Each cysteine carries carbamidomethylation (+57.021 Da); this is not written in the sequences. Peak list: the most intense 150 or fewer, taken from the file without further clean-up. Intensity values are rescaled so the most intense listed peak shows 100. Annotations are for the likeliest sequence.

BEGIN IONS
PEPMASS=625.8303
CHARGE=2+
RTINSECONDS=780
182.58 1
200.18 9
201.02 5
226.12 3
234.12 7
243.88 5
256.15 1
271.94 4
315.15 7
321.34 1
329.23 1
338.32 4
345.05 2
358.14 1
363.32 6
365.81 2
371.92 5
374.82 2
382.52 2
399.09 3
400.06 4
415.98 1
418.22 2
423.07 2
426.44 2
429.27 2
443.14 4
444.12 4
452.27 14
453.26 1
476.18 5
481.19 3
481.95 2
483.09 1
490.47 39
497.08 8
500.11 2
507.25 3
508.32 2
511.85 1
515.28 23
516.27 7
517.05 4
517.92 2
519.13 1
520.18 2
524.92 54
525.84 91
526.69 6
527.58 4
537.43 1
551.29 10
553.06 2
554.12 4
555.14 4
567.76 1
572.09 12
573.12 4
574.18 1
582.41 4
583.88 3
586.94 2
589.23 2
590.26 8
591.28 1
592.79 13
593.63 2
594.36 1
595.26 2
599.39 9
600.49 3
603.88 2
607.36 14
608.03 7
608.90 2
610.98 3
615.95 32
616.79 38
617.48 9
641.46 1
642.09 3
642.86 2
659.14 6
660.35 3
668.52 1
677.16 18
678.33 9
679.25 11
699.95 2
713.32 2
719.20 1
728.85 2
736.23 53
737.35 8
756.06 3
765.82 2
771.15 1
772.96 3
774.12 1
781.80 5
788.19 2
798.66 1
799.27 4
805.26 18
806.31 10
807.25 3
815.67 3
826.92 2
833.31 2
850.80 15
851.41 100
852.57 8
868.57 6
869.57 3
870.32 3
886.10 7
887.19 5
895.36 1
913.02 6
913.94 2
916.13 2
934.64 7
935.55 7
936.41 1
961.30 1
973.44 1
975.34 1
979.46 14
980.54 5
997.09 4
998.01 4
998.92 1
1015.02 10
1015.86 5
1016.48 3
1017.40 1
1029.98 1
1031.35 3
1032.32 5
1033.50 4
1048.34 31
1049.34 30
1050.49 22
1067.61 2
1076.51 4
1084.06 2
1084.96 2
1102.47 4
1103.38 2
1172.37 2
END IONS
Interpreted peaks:
  452.27 y3
  551.29 y4
  679.25 y6
  736.23 y7
  851.41 y8
  979.46 y9
  490.47 y9^2+
  1050.49 y10
  525.84 y10^2+
  515.28 b5
  1076.51 b11
  833.31 y8-18
  616.79 precursor-18^2+
  453.26 y3 iso1
  516.27 b5 iso1
  737.35 y7 iso1
  852.57 y8 iso1
  980.54 y9 iso1
Plausible peptides:
#1 SIAKDGGAVNYR, probability 99%
Error: +3.6 ppm; Matched intensity: 41%; Bond coverage: 8 of 11; From protein: Iron-regulated ABC transporter membrane component SufB (C8U37_11210, A0A2T5IIW4); Location: 345-356; Taxon: Trichococcus patagoniensis; Observed mass: 1249.646 Da

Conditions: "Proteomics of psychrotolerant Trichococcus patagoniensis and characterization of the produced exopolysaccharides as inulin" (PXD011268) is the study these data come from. Species of origin: Trichococcus patagoniensis. Recorded for this sample: strain: DSM 18806T; material: cells; treatment: growth at 0 °C; extract: French press lysate, in-gel tryptic digest; fraction: gel slice b. Proteolysis was carried out with trypsin. Tandem mass spectra were obtained on LTQ Orbitrap by means of CID fragmentation. Fragment masses are of low resolution, good to about 0.5 m/z.